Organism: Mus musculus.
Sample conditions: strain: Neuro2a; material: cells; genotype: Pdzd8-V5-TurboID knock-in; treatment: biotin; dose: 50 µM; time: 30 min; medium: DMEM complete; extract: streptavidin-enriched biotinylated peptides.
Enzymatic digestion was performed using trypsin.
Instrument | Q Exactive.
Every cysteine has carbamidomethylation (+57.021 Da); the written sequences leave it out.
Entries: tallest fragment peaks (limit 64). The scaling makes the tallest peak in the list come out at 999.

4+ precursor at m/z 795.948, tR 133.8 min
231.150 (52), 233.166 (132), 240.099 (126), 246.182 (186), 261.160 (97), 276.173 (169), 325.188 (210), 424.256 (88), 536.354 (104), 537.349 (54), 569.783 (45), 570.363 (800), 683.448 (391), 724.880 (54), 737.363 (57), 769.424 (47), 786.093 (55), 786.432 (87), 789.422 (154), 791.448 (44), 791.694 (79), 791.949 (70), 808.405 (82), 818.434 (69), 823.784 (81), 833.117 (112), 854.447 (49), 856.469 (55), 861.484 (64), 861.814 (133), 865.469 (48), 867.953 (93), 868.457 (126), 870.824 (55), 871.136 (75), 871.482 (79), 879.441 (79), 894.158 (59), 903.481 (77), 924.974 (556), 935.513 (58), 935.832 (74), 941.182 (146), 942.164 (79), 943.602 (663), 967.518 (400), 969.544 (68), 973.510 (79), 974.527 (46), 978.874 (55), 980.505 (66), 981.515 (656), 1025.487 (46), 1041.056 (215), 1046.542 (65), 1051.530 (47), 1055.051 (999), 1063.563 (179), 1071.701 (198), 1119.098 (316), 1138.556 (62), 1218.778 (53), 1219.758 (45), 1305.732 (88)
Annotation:
ion	m/z
b2	240.099
y2	246.182
b10^2	569.783
p-H2O^4	791.448
p-NH3^4	791.694
p-NH3^4 13C	791.949
b21^3	833.117
b15^2	867.953
b15^2 13C	868.457
b16^2	924.974
b17^2	981.515
b18-NH3^2	1046.542
b18^2	1055.051
b19^2	1119.098
b10	1138.556
y10	1219.758
Match: [-17.0265]-QQEGESRLNLVQRNVNIFKFIIPDIVK
ID confidence: probable, 90%
Mods: cyclisation to pyroglutamate on the N-terminus | Formula: C144H234N40O41 | Theoretical neutral mass: 3179.7455 Da | Share of listed intensity explained: 37% | Protein match: L-lactate dehydrogenase (Ldha, Q3TCI7) | Location: 100-126 | Order not shown by the fragments: Q1-Q2, E3-L10, V11-V15, F20-I21, I22-I25, V26-K27